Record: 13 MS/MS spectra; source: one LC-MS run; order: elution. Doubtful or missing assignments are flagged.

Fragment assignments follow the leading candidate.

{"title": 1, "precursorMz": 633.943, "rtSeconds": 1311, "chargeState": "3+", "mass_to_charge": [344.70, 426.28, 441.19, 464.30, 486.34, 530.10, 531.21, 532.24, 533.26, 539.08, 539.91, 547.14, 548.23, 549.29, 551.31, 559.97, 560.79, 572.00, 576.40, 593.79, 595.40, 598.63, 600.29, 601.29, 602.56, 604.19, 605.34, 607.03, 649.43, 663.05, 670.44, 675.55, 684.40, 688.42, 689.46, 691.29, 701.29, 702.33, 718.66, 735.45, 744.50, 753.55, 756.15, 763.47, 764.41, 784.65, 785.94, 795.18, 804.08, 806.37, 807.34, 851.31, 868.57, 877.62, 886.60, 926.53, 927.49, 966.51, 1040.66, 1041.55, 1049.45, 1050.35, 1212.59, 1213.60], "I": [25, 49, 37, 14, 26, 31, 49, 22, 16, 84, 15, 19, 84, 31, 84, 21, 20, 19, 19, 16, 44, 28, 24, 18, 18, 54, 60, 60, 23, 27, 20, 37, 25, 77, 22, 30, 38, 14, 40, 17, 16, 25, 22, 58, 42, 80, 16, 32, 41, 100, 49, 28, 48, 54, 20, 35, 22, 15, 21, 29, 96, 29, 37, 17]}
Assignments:
464.30: y4
551.31: y5 +S
688.42: y6 +H
344.70: y6++
851.31: y7 +Y
426.28: y7++
966.51: y8 +D
548.23: y9++ +Q
605.34: y10++ +D
530.10: y13+++ +QYS
441.19: b3 +[Formyl]-RQQ
604.19: b4 +Y
691.29: b5 +S
806.37: b6 +D
1049.45: b8 +QD
1212.59: b9 +Y
607.03: b9++
675.55: b10++ +H
718.66: b11++ +S
877.62: b14++ +STE
753.55: b12-H2O++
689.46: y6 isotope
807.34: b6 isotope
1050.35: b8 isotope
1213.60: b9 isotope
Interpretation: [Formyl]-RQQYSDQDYHSSTEK
Reliability: medium, 80%
Runners-up: RQQYS[Formyl]DQDYHSSTEK [very low, 10%]
These differ only in where the modification sits.

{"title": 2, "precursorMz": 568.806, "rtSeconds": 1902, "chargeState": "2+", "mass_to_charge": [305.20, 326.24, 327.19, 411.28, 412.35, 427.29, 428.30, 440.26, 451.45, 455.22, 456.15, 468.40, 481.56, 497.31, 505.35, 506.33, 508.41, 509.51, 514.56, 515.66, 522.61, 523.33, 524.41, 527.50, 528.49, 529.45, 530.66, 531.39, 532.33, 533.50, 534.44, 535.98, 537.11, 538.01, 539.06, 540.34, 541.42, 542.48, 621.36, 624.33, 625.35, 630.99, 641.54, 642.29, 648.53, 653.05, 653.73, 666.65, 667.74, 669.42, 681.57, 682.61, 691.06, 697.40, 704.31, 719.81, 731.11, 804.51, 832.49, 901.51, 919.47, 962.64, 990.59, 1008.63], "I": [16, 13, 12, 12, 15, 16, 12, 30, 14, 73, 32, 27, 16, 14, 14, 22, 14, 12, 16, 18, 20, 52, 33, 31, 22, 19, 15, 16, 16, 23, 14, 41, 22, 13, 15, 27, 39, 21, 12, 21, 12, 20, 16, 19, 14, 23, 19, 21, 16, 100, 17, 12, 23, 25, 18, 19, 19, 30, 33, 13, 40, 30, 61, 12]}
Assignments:
305.20: y3 +SAK
697.40: y6 +TQY
327.19: b3 +[Formyl]-RAA
440.26: b4 +L
541.42: b5 +T
669.42: b6 +Q
832.49: b7 +Y
919.47: b8 +S
990.59: b9 +A
523.33: b5-H2O
901.51: b8-H2O
412.35: a4
Interpretation: [Formyl]-RAALTQYSAK
Reliability: low, 55%

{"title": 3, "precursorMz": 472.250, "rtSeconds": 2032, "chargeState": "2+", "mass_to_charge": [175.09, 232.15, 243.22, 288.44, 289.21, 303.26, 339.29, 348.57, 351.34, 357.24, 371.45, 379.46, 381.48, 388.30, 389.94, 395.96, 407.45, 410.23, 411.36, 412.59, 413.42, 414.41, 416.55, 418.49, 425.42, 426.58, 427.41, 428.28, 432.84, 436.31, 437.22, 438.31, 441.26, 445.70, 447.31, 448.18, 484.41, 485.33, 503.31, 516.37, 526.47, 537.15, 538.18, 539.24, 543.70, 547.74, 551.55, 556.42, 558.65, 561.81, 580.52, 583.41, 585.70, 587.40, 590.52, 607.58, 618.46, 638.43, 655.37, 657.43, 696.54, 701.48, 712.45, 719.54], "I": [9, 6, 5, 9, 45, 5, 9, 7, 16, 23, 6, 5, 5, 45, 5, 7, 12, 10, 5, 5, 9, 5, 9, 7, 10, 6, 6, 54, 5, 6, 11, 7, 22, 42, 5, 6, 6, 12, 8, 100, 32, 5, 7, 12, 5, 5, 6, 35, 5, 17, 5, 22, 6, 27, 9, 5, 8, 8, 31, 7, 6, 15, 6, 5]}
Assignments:
175.09: y1 +R
232.15: y2 +G
289.21: y3 +G
388.30: y4 +V
516.37: y6 +GA
587.40: y7 +A
701.48: y8 +N
351.34: y8++
243.22: b2 +[Formyl]-TL
357.24: b3 +N
428.28: b4 +A
485.33: b5 +G
556.42: b6 +A
655.37: b7 +V
712.45: b8 +G
339.29: b3-H2O
410.23: b4-H2O
539.24: b6-NH3
638.43: b7-NH3
Interpretation: [Formyl]-TLNAGAVGGR
Reliability: fairly high, 90%

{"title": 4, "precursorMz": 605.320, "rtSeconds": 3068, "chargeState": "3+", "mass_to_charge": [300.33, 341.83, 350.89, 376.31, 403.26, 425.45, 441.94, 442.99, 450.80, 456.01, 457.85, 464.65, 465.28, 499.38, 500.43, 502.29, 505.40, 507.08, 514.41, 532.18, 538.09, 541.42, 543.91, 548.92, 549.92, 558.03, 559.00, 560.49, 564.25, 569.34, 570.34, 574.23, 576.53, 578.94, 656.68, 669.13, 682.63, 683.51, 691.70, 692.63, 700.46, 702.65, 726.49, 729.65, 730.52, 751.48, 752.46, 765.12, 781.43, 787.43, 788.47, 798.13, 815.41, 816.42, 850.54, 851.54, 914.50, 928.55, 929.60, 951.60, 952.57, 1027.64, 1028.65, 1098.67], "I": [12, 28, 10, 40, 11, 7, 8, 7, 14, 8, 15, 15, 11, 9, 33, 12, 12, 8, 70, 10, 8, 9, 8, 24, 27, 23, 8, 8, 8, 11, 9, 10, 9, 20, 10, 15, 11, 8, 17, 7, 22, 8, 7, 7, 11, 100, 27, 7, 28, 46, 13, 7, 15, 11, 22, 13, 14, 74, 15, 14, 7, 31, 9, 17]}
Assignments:
403.26: y3 +LDR
502.29: y4 +V
300.33: y5++ +P
700.46: y6 +T
350.89: y6++
787.43: y7 +S
815.41: y14++
341.83: b6++
781.43: b7 +V
928.55: b8 +F
1027.64: b9 +V
514.41: b9++
456.01: b8-H2O++
505.40: b9-H2O++
548.92: b10-H2O++
558.03: b10++ or y10-H2O++
788.47: y7 isotope
929.60: b8 isotope
1028.65: b9 isotope
Interpretation: AISH[Carbamidomethyl]TDVFVSTPVLDR
Reliability: low, 50%
Runners-up: AISHTD[Carbamidomethyl]VFVSTPVLDR [very low, 20%]
These differ only in where the modification sits.

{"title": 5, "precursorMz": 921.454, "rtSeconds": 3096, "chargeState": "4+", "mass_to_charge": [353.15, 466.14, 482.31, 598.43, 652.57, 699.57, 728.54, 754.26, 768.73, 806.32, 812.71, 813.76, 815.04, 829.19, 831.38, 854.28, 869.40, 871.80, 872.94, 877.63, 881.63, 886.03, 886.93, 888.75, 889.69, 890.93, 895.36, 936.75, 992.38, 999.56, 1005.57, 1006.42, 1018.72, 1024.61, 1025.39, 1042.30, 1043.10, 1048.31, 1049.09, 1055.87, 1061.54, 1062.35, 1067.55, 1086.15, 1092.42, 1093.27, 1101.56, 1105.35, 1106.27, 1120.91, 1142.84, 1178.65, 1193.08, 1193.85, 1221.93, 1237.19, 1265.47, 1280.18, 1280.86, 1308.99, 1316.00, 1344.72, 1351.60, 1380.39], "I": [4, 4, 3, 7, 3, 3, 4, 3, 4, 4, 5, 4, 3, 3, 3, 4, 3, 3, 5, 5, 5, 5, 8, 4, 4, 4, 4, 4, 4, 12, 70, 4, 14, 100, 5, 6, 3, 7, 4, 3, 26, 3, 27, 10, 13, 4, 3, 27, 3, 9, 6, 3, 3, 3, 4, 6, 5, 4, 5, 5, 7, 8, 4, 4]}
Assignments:
598.43: y5
699.57: y6 +T
1092.42: y20++
1280.18: y24++
1005.57: y29+++
1067.55: y30+++ +E[Carbamidomethyl]
1105.35: y31+++ +L
881.63: b8
999.56: b20++
353.15: b4-H2O
1061.54: y30-H2O+++ or y30-NH3+++
Interpretation: EAGLLE[Carbamidomethyl]PNTAASSSDPVDVSKEEGSDEVLTPTKPR
Reliability: very low, 25%

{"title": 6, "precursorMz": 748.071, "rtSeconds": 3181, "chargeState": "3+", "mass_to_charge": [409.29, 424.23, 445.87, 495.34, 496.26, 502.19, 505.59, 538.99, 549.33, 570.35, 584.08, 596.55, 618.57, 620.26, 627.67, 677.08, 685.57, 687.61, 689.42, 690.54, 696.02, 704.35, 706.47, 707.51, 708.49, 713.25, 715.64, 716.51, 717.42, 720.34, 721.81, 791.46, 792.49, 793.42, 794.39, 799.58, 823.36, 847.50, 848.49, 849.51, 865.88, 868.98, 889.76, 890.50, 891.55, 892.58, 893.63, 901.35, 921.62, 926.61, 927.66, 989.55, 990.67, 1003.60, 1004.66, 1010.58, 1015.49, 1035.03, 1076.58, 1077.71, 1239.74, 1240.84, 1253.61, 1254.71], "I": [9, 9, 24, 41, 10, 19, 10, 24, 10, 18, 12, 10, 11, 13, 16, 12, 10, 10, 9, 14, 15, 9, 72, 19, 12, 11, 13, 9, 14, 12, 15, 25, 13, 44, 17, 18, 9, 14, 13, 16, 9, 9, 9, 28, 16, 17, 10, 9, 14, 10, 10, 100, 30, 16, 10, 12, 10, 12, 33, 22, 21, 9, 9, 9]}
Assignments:
409.29: y3 +PHR
496.26: y4 +S
706.47: y6 +PL
793.42: y7 +S
892.58: y8 +V
989.55: y9 +P
495.34: y9++
1076.58: y10 +S
538.99: y10++
1239.74: y11 +Y
677.08: y12++ +L
791.46: b7
890.50: b8 +V
1003.60: b9 +L
584.08: b10++ +Y
1253.61: b11 +S
689.42: y6-NH3
549.33: b5-NH3
707.51: y6 isotope
792.49: b7 isotope
794.39: y7 isotope
891.55: b8 isotope
893.63: y8 isotope
990.67: y9 isotope
1004.66: b9 isotope
1077.71: y10 isotope
1240.84: y11 isotope
Interpretation: [Formyl]-QPPKSPQVLYSPVSPLSPHR
Reliability: fairly high, 85%

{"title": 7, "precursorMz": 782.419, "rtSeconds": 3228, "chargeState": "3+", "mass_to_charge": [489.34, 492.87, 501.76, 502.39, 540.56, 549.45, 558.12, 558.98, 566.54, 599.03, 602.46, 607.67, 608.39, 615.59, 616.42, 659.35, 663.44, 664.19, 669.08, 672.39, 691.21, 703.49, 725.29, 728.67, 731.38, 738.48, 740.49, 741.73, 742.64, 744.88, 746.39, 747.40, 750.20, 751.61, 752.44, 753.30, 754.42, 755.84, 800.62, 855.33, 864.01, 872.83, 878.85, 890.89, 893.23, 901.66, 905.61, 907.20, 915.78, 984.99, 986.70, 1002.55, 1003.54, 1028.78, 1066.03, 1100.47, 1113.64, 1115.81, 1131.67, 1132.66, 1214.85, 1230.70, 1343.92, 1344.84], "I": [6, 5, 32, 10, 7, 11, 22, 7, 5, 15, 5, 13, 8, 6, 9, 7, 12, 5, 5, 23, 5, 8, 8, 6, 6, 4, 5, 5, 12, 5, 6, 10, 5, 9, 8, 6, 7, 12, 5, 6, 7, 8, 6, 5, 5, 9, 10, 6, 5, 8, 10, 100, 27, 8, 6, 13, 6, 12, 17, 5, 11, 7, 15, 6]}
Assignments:
489.34: y4
602.46: y5 +I
703.49: y6 +T
905.61: y8 +SD
1002.55: y9 +P
501.76: y9++
1131.67: y10 +E
566.54: y10++
1230.70: y11 +V
986.70: b9
1115.81: b10 +E
1214.85: b11 +V
1343.92: b12 +E
872.83: b16++
1100.47: b20++
800.62: y7-H2O
549.45: b10-H2O++
599.03: b11-H2O++
1003.54: y9 isotope
1132.66: y10 isotope
1344.84: b12 isotope
Interpretation: TLTGK[Carbamidomethyl]TITLEVEPSDTIENVK
Reliability: medium, 65%
Runners-up: [Carbamidomethyl]-TLTGKTITLEVEPSDTIENVK [very low, 5%]
These differ only in where the modification sits.

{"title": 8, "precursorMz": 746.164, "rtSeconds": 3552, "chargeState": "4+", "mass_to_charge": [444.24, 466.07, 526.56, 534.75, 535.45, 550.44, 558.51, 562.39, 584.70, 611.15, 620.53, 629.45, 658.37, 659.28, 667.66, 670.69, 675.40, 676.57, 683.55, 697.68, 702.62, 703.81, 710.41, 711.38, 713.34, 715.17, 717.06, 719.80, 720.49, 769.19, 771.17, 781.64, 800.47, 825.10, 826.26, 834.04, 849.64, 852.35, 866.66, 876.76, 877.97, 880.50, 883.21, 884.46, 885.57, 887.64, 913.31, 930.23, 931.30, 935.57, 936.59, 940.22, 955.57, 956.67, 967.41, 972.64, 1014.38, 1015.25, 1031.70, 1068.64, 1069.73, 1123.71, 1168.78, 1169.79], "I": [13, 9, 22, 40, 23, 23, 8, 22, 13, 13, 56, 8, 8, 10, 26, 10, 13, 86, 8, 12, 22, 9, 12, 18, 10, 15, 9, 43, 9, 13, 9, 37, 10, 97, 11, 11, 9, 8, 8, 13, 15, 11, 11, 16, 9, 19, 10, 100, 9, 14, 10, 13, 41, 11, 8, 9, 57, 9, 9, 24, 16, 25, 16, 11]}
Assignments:
887.64: y8
825.10: y15++
930.23: y17++ +PL
620.53: y17+++
1014.38: y19++ +PA
676.57: y19+++
719.80: y20+++ +E
955.57: b9
1123.71: b11 +PA
562.39: b11++
611.15: b12++ +P
667.66: b13++ +L
675.40: y6-H2O
956.67: b9 isotope
Interpretation: RLLEGSLGEPAPLPLPTPQQPPAGVPH[Carbamidomethyl]R
Reliability: medium, 70%

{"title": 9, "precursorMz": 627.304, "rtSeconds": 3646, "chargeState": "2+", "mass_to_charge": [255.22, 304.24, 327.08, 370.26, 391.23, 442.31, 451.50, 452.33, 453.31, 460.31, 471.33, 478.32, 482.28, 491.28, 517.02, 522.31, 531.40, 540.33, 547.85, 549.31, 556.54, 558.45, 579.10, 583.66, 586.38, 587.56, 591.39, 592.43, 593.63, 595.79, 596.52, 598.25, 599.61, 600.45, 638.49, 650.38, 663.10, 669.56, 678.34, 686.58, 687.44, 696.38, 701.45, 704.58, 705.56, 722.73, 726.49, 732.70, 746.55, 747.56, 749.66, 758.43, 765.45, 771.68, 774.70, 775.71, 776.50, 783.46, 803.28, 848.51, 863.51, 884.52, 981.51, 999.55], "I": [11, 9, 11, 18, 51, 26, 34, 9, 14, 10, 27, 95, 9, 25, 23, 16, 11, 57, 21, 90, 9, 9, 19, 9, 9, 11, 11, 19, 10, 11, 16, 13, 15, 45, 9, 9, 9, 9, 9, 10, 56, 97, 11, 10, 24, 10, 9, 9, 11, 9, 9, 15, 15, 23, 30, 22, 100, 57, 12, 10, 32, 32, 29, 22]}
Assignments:
304.24: y2 +ER
391.23: y3 +S
478.32: y4 +S
549.31: y5 +A
696.38: y6 +F
783.46: y7 +S
884.52: y8 +T
999.55: y9 +D
255.22: b2 +[Formyl]-LL
370.26: b3 +D
471.33: b4 +T
558.45: b5 +S
705.56: b6 +F
776.50: b7 +A
863.51: b8 +S
460.31: y4-H2O
765.45: y7-H2O
981.51: y9-H2O
453.31: b4-H2O
540.33: b5-H2O
687.44: b6-H2O
758.43: b7-H2O
Interpretation: [Formyl]-LLDTSFASSER
Reliability: fairly high, 90%

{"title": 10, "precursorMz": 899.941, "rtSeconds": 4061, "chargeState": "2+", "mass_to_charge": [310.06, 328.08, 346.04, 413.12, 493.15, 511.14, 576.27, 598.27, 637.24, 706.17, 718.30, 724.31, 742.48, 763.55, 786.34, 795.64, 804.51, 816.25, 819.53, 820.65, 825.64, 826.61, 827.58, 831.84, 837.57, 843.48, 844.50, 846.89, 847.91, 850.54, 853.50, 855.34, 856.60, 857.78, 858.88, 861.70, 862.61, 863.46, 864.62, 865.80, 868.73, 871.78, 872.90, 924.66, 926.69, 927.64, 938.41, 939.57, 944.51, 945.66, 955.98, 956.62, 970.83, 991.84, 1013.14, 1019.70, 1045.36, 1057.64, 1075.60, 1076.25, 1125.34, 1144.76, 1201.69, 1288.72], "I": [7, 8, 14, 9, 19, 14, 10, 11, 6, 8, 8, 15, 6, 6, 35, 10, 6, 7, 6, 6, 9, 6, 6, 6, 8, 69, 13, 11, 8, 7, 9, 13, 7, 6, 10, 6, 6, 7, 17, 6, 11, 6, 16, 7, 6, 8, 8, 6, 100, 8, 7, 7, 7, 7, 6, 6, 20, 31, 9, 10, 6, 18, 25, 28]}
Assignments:
413.12: y3 +THR
576.27: y4 +Y
786.34: y6 +PL
843.48: y7 +G
944.51: y8 +T
1057.64: y9 +I
1144.76: y10 +S
1201.69: y11 +G
1288.72: y12 +S
718.30: y13++ +F
511.14: b4
598.27: b5 +S
855.34: b8 +GSI
346.04: b3-H2O
493.15: b4-H2O
637.24: b6-H2O
724.31: b7-H2O
938.41: b9-H2O
844.50: y7 isotope
939.57: b9-H2O isotope
945.66: y8 isotope
Interpretation: [Formyl]-FSTFSGSITGPLYTHR
Reliability: low, 60%
Runners-up: FS[Formyl]TFSGSITGPLYTHR [very low, 15%]; FST[Formyl]FSGSITGPLYTHR [very low, 10%]
These differ only in where the modification sits.

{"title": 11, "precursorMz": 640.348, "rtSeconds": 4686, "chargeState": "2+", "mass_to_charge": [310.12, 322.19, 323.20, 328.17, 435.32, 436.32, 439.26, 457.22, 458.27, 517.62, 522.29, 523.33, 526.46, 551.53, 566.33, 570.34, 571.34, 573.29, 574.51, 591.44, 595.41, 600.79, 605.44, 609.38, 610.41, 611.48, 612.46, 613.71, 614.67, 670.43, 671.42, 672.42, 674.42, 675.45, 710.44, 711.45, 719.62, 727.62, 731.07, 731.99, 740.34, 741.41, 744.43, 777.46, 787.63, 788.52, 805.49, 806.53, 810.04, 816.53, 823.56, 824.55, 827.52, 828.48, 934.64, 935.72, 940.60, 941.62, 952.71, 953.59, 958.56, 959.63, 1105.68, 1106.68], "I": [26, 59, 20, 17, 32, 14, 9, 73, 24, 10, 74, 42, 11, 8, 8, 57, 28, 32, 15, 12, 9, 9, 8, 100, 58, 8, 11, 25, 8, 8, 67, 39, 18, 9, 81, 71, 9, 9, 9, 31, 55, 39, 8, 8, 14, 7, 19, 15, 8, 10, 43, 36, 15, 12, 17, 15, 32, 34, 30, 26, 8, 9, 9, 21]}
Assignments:
322.19: y2 +FR
435.32: y3 +L
522.29: y4 +S
609.38: y5 +S
710.44: y6 +T
823.56: y7 +L
526.46: y9++ +VE
328.17: b3 +[Formyl]-LSV
457.22: b4 +E
570.34: b5 +L
671.42: b6 +T
958.56: b9 +SSL
1105.68: b10 +F
805.49: y7-H2O
310.12: b3-H2O
439.26: b4-H2O
827.52: b8-H2O
458.27: b4 isotope
571.34: b5 isotope
Interpretation: [Formyl]-LSVELTSSLFR
Reliability: fairly high, 85%

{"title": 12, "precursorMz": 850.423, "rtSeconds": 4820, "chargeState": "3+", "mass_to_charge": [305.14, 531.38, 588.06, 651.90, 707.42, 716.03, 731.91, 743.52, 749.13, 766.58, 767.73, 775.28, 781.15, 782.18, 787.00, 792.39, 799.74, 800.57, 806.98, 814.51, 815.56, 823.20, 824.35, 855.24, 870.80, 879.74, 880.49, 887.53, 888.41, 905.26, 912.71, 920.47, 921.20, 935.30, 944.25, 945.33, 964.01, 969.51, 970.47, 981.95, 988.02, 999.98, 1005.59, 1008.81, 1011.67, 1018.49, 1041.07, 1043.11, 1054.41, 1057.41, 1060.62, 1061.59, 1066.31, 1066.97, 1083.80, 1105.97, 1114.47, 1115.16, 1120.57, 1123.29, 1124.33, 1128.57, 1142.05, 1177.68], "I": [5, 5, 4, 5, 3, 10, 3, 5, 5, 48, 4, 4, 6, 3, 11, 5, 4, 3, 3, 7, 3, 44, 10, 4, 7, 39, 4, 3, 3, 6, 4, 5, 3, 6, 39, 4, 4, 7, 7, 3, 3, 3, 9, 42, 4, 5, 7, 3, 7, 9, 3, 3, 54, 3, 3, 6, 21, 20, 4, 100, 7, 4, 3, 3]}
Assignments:
588.06: y10++
651.90: y11++ +Q
716.03: y12++ +Q
766.58: y13++ +T
823.20: y14++ +I
879.74: y15++ +L
944.25: y16++ +E
1008.81: y17++ +E
1066.31: y18++ +D
1123.29: y19++ +N
787.00: y20+++ +L
305.14: b2 +[Formyl]-YL
792.39: b6
905.26: b7 +L
1018.49: b8 +I
775.28: b6-NH3
888.41: b7-NH3
1057.41: y18-H2O++ or y18-NH3++
1114.47: y19-H2O++ or y19-NH3++
Interpretation: [Formyl]-YLNDEELITQQLNDLEKSVEK
Reliability: medium, 75%

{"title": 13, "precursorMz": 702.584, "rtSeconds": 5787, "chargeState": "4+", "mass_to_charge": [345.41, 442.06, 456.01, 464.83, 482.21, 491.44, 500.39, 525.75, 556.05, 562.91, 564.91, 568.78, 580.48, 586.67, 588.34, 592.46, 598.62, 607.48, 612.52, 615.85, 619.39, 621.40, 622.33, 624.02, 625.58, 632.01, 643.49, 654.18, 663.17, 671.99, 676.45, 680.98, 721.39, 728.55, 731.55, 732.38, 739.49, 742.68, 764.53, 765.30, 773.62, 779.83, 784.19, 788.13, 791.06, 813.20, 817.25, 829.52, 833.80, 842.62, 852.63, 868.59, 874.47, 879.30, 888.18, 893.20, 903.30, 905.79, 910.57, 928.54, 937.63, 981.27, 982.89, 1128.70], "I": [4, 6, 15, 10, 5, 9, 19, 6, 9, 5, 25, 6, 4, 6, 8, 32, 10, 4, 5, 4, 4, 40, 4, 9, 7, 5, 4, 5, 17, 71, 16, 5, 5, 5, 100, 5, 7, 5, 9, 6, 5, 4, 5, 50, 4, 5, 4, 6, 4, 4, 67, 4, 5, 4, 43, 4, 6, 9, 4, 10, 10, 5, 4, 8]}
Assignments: -
Interpretation: none found

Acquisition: Species listed for the study: Mus musculus and Rattus norvegicus. Sample details: material: brain membrane fraction; treatment: affinity purification with anti-RTN4R; method: Orbitrap Elite, CID top10. The sample was digested using trypsin. The fragment scans are low resolution (about ±0.5 m/z).